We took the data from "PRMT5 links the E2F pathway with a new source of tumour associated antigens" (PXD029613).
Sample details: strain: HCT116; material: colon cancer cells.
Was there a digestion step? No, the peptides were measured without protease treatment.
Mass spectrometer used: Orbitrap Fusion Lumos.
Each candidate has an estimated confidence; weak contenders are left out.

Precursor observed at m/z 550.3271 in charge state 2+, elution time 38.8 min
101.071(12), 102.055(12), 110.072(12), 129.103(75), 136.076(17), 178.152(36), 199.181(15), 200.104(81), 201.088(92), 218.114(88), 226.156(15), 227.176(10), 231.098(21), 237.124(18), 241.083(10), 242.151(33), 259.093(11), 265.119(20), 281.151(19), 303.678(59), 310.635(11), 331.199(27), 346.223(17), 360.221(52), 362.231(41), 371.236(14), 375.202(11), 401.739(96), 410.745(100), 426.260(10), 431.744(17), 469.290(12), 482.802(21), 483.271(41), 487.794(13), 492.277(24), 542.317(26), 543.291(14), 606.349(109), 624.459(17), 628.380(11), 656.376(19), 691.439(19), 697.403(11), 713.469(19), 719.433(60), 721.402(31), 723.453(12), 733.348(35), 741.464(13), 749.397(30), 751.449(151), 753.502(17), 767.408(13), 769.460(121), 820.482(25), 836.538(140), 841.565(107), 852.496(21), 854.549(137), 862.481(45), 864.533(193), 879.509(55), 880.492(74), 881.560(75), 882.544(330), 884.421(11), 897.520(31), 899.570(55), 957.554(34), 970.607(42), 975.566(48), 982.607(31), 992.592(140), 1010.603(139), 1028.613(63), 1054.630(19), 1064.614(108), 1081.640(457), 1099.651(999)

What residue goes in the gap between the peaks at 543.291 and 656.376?
Gap: 113.085 | Match: leucine or isoleucine (L/I) | Residue mass: 113.084

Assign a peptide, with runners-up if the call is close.
EEKRILIQA
Match probability: 0.99

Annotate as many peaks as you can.
101.071: Imm-Q | 102.055: a1+ | 200.104: y2-H2O+ | 201.088: y2-NH3+ | 218.114: y2+ | 231.098: a2+ | 241.083: b2-H2O+ | 259.093: b2+ | 331.199: y3+ | 543.291: b4+ | 628.380: a5+ | 656.376: b5+ | 713.469: y6+ | 741.464: a6+ | 751.449: b6-H2O+ | 769.460: b6+ | 841.565: y7+ | 854.549: a7+ | 864.533: b7-H2O+ | 882.544: b7+ | 970.607: y8+ | 982.607: a8+ | 992.592: b8-H2O+ | 1010.603: b8+ | 1099.651: prec+
Probable co-eluting peptide: RLAQHITYV/2 at m/z 550.81, with 281.151: y2+ | 469.290: b4+ | 606.349: b5+ | 719.433: b6+ | 820.482: b7+